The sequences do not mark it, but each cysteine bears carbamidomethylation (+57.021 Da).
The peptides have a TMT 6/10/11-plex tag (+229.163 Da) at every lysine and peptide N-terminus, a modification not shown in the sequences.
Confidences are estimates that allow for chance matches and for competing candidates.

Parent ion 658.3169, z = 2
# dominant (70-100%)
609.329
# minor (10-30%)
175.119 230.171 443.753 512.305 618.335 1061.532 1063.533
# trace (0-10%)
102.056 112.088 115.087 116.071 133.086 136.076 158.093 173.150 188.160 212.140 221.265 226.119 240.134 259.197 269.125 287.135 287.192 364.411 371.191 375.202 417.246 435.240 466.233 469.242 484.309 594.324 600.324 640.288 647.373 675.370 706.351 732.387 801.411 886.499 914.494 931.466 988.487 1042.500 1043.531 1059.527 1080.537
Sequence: GPQYGS(+79.97)LER (99%)
PTMs: phosphorylation on S6
Mass error: +1.5 ppm
Share of listed intensity explained: 65%
Protein match: Protein kinase C and casein kinase substrate in neurons protein 1 (Pacsin1, Q61644)
Neutral mass: 1314.619 Da
Matched peaks:
mz,ion
175.119,y1
417.246,y3
287.192,b1
512.305,b3
675.370,b4
732.387,b5
158.093,y1-NH3
287.135,y2-NH3
706.351,y6-H3PO4
931.466,y8-H3PO4
466.233,y8-H3PO4^2
801.411,b6-H3PO4
914.494,b7-H3PO4
1043.531,b8-H3PO4
259.197,a1
484.309,a3
647.373,a4
609.329,prec-H3PO4^2
226.119,internal PQ
102.056,Imm-E
112.088,Imm-R-NH3
136.076,Imm-Y
230.171,cleaved tag

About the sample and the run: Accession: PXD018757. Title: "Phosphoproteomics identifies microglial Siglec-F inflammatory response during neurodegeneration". Biological source: Mus musculus. Experimental condition: method: TMT labelled, phosphopeptide enrichment, LC-MS/MS. Protease used: trypsin. Ion dissociation was performed by HCD.